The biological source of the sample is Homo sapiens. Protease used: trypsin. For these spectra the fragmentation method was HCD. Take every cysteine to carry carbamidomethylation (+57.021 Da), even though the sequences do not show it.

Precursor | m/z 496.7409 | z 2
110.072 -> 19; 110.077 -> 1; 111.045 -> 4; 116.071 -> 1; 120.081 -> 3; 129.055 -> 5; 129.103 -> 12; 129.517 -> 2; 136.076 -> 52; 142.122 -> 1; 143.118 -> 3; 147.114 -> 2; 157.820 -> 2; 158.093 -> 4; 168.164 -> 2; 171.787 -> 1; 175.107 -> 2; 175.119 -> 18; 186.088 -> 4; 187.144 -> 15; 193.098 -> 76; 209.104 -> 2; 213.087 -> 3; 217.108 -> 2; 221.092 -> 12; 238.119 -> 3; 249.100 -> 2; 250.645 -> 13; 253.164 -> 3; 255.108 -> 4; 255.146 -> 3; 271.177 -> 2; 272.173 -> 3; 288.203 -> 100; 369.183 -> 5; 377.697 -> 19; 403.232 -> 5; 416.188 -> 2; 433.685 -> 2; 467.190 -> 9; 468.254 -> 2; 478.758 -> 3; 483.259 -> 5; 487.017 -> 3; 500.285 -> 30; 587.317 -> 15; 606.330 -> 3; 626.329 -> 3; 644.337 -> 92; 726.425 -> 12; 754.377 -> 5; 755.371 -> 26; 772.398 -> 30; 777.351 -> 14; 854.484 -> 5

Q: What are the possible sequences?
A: GYQGSPDLR
Confidence in the match: strong
Also possible: none in contention

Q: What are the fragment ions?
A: 175.119 [y1], 288.203 [y2], 403.232 [y3], 500.285 [y4], 250.645 [y4 2+], 587.317 [y5], 644.337 [y6], 772.398 [y7], 221.092 [b2], 158.093 [y1-NH3], 271.177 [y2-NH3], 483.259 [y4-NH3], 626.329 [y6-H2O], 754.377 [y7-H2O], 755.371 [y7-NH3], 377.697 [y7-H2O 2+], 193.098 [a2], 186.088 [int(QG)], 213.087 [int(PD)], 136.076 [Imm-Y]